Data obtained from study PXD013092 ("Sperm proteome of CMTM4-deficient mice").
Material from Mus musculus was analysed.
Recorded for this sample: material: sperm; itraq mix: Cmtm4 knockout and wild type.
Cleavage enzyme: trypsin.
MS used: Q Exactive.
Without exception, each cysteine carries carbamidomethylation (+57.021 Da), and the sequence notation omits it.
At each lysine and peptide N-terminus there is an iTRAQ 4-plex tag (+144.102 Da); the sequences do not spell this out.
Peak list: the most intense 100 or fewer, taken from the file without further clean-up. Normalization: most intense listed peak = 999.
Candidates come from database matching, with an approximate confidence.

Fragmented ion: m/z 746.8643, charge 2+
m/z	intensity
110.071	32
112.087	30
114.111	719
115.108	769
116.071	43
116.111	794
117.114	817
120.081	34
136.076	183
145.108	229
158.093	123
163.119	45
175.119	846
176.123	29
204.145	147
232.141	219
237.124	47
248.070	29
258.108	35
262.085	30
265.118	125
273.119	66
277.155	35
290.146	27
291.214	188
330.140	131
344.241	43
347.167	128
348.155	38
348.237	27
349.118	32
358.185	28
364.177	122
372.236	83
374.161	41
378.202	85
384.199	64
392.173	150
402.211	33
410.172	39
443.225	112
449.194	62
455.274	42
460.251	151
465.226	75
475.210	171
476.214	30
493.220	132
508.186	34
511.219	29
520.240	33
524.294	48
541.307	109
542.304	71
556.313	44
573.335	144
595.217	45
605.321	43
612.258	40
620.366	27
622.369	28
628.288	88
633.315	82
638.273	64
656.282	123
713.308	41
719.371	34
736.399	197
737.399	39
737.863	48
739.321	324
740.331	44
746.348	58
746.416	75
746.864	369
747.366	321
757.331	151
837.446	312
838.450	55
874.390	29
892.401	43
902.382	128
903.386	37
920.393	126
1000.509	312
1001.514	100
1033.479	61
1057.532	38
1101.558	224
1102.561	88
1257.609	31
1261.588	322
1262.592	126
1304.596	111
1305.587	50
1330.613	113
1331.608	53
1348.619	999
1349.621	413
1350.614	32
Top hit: SCTYTYLLGDR
Confidence in the match: 99%
Elemental formula: C62[13C]3H101N16[15N]O21S
Precursor mass error: -0.6 ppm
Explained intensity: 75%
Bond coverage: 10 of 10
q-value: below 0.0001
Order taken from the database: none
Peak assignments: imm. R-NH3 (112.087) | reporter ion (114.111) | reporter ion (115.108) | reporter ion (116.111) | reporter ion (117.114) | imm. Y (136.076) | intact tag (145.108) | y1-NH3 (158.093) | y1 (175.119) | y1+i (176.123) | a1 (204.145) | b1 (232.141) | int TY-CO (237.124) | int CT (262.085) | int TY (265.118) | y2-NH3 (273.119) | int YL (277.155) | y2 (290.146) | y3-NH3 (330.140) | y3 (347.167) | a2 (364.177) | b2-H2O (374.161) | int TYL (378.202) | b2 (392.173) | y4-NH3 (443.225) | y4 (460.251) | a3 (465.226) | b3-H2O (475.210) | b3-H2O+i (476.214) | b3 (493.220) | y5-NH3 (556.313) | y5 (573.335) | a4 (628.288) | b4-H2O (638.273) | b4 (656.282) | y6-NH3 (719.371) | y6 (736.399) | y6+i (737.399) | parent-H2O²⁺ (737.863) | b5-H2O (739.321) | b5-H2O+i (740.331) | parent²⁺ (746.864) | parent²⁺+i (747.366) | b5 (757.331) | y7 (837.446) | y7+i (838.450) | a6 (892.401) | b6-H2O (902.382) | b6-H2O+i (903.386) | b6 (920.393) | y8 (1000.509) | y8+i (1001.514) | b7 (1033.479) | y9 (1101.558) | y9+i (1102.561) | y10 (1261.588) | y10+i (1262.592)